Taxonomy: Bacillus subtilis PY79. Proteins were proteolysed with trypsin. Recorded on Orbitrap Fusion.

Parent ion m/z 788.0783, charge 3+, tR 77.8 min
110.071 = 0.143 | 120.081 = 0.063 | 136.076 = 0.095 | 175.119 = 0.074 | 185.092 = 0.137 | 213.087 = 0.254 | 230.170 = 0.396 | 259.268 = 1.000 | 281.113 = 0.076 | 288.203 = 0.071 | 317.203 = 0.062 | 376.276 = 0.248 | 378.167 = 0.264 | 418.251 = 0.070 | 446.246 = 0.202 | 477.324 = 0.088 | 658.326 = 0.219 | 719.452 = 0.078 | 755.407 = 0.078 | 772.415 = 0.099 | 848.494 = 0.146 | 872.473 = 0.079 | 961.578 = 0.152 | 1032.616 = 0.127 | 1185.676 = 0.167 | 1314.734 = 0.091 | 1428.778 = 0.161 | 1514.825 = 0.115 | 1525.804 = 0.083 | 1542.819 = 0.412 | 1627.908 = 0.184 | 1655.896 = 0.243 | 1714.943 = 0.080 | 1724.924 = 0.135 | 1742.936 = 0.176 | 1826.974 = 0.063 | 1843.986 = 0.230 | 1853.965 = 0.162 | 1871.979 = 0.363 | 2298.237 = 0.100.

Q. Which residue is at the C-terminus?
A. Phenylalanine (F)

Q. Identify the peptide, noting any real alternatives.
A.
* (tmt)-SEPDGIK(tmt)ENNLSELPDF, 99%

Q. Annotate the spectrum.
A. 120.081 -> immonium F, 185.092 -> int. PD-CO, 213.087 -> int. PD, 230.170 -> intact tag, 281.113 -> y(2)+, 317.203 -> b(1)+, 378.167 -> y(3)+, 418.251 -> a(2)+, 446.246 -> b(2)+, 658.326 -> b(4)+, 1314.734 -> b(8)+, 1428.778 -> b(9)+, 1514.825 -> a(10)+, 1525.804 -> b(10)-NH3+, 1542.819 -> b(10)+, 1627.908 -> a(11)+, 1655.896 -> b(11)+, 1714.943 -> a(12)+, 1724.924 -> b(12)-H2O+, 1742.936 -> b(12)+, 1843.986 -> a(13)+, 1853.965 -> b(13)-H2O+, 1871.979 -> b(13)+

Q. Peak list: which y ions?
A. y2 and y3.

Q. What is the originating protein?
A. Uncharacterized protein YwsA (ywsA, P96728), residues 82 to 98.